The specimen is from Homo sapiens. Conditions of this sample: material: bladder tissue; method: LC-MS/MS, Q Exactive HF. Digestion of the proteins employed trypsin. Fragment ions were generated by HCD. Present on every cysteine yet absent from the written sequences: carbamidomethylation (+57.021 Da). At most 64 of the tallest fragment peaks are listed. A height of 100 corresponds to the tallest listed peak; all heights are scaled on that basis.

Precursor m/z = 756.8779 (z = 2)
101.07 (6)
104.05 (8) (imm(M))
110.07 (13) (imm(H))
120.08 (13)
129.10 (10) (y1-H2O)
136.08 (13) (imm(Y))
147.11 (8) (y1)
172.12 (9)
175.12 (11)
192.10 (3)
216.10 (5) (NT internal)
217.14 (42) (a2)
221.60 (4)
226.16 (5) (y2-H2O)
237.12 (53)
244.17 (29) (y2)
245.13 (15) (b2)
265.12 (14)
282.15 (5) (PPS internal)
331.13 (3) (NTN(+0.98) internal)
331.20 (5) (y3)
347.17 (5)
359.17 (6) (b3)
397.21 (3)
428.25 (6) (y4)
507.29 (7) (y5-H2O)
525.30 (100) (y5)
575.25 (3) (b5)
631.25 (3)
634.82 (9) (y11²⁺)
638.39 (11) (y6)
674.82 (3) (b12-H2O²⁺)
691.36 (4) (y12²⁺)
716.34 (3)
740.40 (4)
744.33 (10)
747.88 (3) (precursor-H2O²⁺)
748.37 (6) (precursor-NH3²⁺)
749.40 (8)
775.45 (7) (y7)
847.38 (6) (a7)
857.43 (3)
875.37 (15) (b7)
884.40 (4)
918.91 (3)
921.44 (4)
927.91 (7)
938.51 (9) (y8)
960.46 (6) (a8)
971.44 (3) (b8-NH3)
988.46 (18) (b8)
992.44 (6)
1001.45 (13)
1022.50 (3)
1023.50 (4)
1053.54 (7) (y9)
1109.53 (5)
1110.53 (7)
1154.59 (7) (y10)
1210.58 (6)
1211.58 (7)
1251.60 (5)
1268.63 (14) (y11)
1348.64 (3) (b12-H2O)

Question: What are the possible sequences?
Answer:
* MLNTN(+0.98)YHLPPSPK (confidence 99%)

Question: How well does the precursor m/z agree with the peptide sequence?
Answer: -2.0 ppm, based on a calculated m/z of 756.8794.

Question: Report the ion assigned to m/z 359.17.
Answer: The ion at m/z 359.17 is b3, corresponding to the first 3 residues (MLN), charge 1+.

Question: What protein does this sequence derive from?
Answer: ATP synthase F(0) complex subunit 8 (MT-ATP8, P03928), residues 28 to 40.

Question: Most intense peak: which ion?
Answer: For m/z 525.30, the assignment is y5: the last 5 residues (PPSPK), charge 1+.